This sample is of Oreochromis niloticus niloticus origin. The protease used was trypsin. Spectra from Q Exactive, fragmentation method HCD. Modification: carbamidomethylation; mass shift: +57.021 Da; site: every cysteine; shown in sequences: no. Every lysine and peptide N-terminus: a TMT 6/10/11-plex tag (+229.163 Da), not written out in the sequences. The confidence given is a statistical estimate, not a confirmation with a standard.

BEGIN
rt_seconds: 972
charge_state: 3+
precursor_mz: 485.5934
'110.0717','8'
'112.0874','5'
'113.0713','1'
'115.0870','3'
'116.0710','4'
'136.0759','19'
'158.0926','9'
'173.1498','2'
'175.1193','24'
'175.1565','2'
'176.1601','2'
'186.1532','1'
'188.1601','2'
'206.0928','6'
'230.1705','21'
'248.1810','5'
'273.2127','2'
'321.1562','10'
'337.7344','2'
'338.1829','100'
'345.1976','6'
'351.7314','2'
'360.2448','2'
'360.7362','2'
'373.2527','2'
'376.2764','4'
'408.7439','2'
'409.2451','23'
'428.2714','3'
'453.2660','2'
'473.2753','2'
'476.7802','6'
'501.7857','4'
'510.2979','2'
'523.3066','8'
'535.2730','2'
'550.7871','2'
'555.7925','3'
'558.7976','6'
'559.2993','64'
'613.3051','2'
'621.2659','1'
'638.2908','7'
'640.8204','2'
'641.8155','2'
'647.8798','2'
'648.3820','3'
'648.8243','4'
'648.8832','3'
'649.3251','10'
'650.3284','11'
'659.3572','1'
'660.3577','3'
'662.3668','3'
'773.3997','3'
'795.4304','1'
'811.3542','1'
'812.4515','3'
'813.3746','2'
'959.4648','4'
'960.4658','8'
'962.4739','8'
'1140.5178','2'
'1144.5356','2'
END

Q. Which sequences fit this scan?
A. DKDQGDYR, 99%

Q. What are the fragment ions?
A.
mz,ion
175.1193,y1
338.1829,y2
638.2908,y5
555.7925,y7++
345.1976,b1
351.7314,b2++
409.2451,b3++
473.2753,b4++
501.7857,b5++
559.2993,b6++
158.0926,y1-NH3
321.1562,y2-NH3
621.2659,y5-NH3
550.7871,b6-NH3++
112.0874,imm R-NH3
136.0759,imm Y
230.1705,tag ion

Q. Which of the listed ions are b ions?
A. b1, b2, b3, b4, b5 and b6.

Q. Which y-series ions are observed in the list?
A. y1, y2, y5 and y7.

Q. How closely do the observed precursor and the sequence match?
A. The error is +1.1 ppm, given a calculated m/z of 485.5928.

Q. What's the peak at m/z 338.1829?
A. m/z 338.1829: y2, the last 2 residues (YR), charge 1+.